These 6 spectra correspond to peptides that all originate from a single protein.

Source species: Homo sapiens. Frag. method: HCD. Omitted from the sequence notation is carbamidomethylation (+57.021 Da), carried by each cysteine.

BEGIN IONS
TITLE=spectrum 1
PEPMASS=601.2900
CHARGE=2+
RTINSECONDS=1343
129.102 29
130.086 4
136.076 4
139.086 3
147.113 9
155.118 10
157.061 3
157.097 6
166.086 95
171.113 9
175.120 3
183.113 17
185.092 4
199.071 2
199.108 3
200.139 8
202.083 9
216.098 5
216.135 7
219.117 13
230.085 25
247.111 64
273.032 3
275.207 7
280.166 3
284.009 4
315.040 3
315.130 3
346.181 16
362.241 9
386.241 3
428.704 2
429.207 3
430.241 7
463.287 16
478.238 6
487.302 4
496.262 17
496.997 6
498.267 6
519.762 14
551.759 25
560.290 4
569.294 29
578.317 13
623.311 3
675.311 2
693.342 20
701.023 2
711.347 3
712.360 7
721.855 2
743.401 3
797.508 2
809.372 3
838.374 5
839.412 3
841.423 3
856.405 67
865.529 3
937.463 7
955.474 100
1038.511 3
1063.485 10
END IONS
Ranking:
1. VM(+15.99)VYDDTSKK: probable
Fragment matches: 129.10 y1-18; 130.09 y1-17; 136.08 immonium Y; 147.11 y1; 183.11 b2-64; 216.14 internal-SK; 219.12 a2; 247.11 b2; 275.21 y2; 346.18 b3; 362.24 y3; 428.70 y7^2+; 463.29 y4; 478.24 y8^2+; 519.76 y9-64^2+; 551.76 y9^2+; 569.29 p-64^2+; 578.32 y5; 693.34 y6; 856.41 y7; 937.46 y8-18; 955.47 y8; 1038.51 y9-64

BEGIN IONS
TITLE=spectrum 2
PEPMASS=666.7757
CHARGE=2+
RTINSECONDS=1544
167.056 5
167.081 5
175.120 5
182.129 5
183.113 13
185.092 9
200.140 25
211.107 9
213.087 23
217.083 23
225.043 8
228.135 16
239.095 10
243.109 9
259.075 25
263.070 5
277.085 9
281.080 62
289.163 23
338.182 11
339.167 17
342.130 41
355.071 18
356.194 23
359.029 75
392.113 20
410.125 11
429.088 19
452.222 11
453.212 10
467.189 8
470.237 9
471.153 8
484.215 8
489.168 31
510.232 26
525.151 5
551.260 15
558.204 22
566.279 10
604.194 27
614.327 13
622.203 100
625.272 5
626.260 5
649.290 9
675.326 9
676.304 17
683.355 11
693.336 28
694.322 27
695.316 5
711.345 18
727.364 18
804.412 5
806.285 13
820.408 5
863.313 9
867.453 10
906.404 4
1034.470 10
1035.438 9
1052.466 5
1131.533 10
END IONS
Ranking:
1. QVQNGPSPDEM(+15.99)D: secure
Fragment matches: 167.08 internal-PS-18; 185.09 internal-PS; 200.14 a2; 211.11 b2-17; 213.09 internal-PD; 217.08 y2-64; 228.14 b2; 243.11 internal-QN; 259.08 internal-EM(+15.99)-18; 263.07 y2-18; 277.09 internal-EM(+15.99); 281.08 y2; 338.18 b3-18; 339.17 b3-17; 342.13 internal-PDE; 356.19 b3; 392.11 y3-18; 410.13 y3; 452.22 b4-18; 453.21 b4-17; 470.24 b4; 489.17 internal-PDEM(+15.99); 510.23 b5-17; 525.15 y4; 558.20 y5-64; 604.19 y5-18; 622.20 y5; 693.34 b7-18; 694.32 b7-17; 711.35 b7; 806.29 y7; 863.31 y8; 906.40 b9-17; 1035.44 b10-17; 1052.47 b10

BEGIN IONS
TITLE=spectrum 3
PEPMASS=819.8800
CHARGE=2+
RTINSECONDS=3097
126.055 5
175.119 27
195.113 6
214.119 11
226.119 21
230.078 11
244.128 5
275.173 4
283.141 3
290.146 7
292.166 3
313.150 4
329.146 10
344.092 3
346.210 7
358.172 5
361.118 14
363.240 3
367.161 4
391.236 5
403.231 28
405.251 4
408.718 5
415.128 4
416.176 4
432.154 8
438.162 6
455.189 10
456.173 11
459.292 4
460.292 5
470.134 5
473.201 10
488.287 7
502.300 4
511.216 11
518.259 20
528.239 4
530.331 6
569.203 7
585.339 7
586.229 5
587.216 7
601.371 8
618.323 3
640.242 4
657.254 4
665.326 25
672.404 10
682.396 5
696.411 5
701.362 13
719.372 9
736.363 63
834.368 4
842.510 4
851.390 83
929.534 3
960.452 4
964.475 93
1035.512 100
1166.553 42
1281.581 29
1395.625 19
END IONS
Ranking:
1. GSVNDMALDAFDLDR: secure
Fragment matches: 175.12 y1; 214.12 internal-VN; 226.12 b3-18; 230.08 internal-ND; 244.13 b3; 290.15 y2; 329.15 internal-VND; 358.17 b4; 361.12 internal-NDM; 403.23 y3; 416.18 internal-SVND; 432.15 internal-NDMA; 455.19 b5-18; 456.17 b5-17; 473.20 b5; 518.26 y4; 586.23 b6-18; 587.22 b6-17; 665.33 y5; 736.36 y6; 834.37 y7-17; 851.39 y7; 964.48 y8; 1035.51 y9; 1166.55 y10; 1281.58 y11; 1395.63 y12

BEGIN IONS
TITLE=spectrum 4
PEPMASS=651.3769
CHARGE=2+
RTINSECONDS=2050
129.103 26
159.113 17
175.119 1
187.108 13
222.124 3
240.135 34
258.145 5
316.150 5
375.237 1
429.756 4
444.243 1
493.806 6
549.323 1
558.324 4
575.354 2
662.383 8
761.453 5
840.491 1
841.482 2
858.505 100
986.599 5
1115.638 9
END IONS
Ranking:
1. SVEKPVSSILSR: secure
Fragment matches: 159.11 a2; 175.12 y1; 187.11 b2; 240.14 internal-EK-18; 258.15 internal-EK; 316.15 b3; 375.24 y3; 429.76 y8^2+; 444.24 b4; 493.81 y9^2+; 549.32 y10-18^2+; 558.32 y10^2+; 575.35 y5; 662.38 y6; 761.45 y7; 840.49 y8-18; 841.48 y8-17; 858.51 y8; 986.60 y9; 1115.64 y10

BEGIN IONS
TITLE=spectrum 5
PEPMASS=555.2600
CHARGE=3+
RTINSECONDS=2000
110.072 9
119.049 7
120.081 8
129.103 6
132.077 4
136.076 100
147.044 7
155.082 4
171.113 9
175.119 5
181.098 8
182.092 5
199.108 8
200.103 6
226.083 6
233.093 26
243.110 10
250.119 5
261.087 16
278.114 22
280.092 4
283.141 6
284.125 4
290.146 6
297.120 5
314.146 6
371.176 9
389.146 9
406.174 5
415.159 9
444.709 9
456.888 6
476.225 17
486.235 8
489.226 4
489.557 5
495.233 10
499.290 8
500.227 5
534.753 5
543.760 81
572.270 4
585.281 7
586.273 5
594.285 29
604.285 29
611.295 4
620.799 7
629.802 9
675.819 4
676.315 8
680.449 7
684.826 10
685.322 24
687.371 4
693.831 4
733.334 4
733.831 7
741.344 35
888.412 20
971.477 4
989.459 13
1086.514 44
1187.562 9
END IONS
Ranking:
1. YNQATPTFHQWRD: secure
Fragment matches: 110.07 immonium H; 120.08 immonium F; 136.08 immonium Y; 171.11 internal-TP-28; 181.10 internal-TP-18; 199.11 internal-TP; 200.10 internal-QA; 243.11 internal-NQ; 250.12 a2; 261.09 b2-17; 278.11 b2; 290.15 y2; 314.15 internal-NQA; 371.18 y5^2+; 389.15 b3-17; 406.17 b3; 444.71 y6^2+; 476.23 y3; 495.23 y7^2+; 534.75 y8-18^2+; 543.76 y8^2+; 585.28 y9-18^2+; 586.27 y4-18; 594.29 y9^2+; 604.29 y4; 611.30 internal-PTFHQ; 620.80 y10-18^2+; 629.80 y10^2+; 684.83 y11-18^2+; 685.32 y11-17^2+; 693.83 y11^2+; 741.34 y5; 888.41 y6; 989.46 y7; 1086.51 y8; 1187.56 y9

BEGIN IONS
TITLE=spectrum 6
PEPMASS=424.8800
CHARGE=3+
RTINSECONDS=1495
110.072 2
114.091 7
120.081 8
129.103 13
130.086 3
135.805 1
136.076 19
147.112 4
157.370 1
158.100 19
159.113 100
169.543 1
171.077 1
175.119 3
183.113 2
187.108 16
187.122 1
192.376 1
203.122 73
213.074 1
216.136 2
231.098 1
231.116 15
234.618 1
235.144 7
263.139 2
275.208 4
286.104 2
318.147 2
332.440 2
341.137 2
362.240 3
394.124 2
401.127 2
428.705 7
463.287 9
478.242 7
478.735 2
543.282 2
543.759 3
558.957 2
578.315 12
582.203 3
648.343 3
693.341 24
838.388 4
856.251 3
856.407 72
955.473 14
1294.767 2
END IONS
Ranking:
1. SVMVYDDTSKK: probable
Fragment matches: 129.10 y1-18; 130.09 y1-17; 136.08 immonium Y; 147.11 y1; 159.11 a2; 187.11 b2; 203.12 internal-VM-28; 216.14 internal-SK; 231.12 internal-VM; 235.14 internal-VY-28; 263.14 internal-VY; 275.21 y2; 318.15 b3; 362.24 y3; 394.12 internal-YDD; 428.71 y7^2+; 463.29 y4; 478.24 y8^2+; 543.76 y9^2+; 578.32 y5; 693.34 y6; 838.39 y7-18; 856.41 y7; 955.47 y8

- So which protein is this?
  Ena/VASP-like protein (EVL, Q9UI08).

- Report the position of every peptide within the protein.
  SVMVYDDTSKK (12-22), VMVYDDTSKK (13-22), YNQATPTFHQWRD (71-83), QVQNGPSPDEMD (124-135), SVEKPVSSILSR (331-342), GSVNDMALDAFDLDR (368-382).

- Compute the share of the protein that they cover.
  The protein has 416 residues and they cover 63 of them (15%).